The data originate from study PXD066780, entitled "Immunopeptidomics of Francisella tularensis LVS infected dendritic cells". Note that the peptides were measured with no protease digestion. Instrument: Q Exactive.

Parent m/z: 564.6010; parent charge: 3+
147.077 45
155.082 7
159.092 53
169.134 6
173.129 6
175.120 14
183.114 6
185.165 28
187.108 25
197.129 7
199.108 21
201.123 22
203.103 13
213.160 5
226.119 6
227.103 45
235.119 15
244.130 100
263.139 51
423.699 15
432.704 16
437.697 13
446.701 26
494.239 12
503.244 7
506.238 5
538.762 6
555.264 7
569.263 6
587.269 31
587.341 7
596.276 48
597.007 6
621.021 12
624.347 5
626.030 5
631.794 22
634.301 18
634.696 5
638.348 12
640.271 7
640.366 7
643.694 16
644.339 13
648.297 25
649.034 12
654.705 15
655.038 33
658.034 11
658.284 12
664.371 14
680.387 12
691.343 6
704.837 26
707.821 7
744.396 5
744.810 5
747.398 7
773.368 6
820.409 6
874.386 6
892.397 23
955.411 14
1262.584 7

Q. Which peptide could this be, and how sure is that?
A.
  EVYHEPHIADAWPQ (99%)

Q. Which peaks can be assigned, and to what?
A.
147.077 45 y1
155.082 7 unassigned
159.092 53 W immonium
169.134 6 unassigned
173.129 6 unassigned
175.120 14 unassigned
183.114 6 unassigned
185.165 28 unassigned
187.108 25 unassigned
197.129 7 unassigned
199.108 21 unassigned
201.123 22 a2
203.103 13 unassigned
213.160 5 unassigned
226.119 6 y2-H2O
227.103 45 y2-NH3
235.119 15 int PH
244.130 100 y2
263.139 51 int VY
423.699 15 unassigned
432.704 16 unassigned
437.697 13 b7-H2O++
446.701 26 b7++
494.239 12 b8-H2O++
503.244 7 b8++
506.238 5 unassigned
538.762 6 b9++
555.264 7 unassigned
569.263 6 unassigned
587.269 31 b10-H2O++
587.341 7 unassigned
596.276 48 b10++
597.007 6 unassigned
621.021 12 unassigned
624.347 5 unassigned
626.030 5 unassigned
631.794 22 b11++
634.301 18 unassigned
634.696 5 unassigned
638.348 12 unassigned
640.271 7 b5-H2O
640.366 7 unassigned
643.694 16 unassigned
644.339 13 unassigned
648.297 25 unassigned
649.034 12 unassigned
654.705 15 unassigned
655.038 33 unassigned
658.034 11 unassigned
658.284 12 b5
664.371 14 unassigned
680.387 12 unassigned
691.343 6 unassigned
704.837 26 unassigned
707.821 7 unassigned
744.396 5 unassigned
744.810 5 unassigned
747.398 7 unassigned
773.368 6 b13++
820.409 6 unassigned
874.386 6 b7-H2O
892.397 23 b7
955.411 14 unassigned
1262.584 7 b11

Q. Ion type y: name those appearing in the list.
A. y1 and y2.

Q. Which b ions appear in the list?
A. b5, b7, b8, b9, b10, b11 and b13.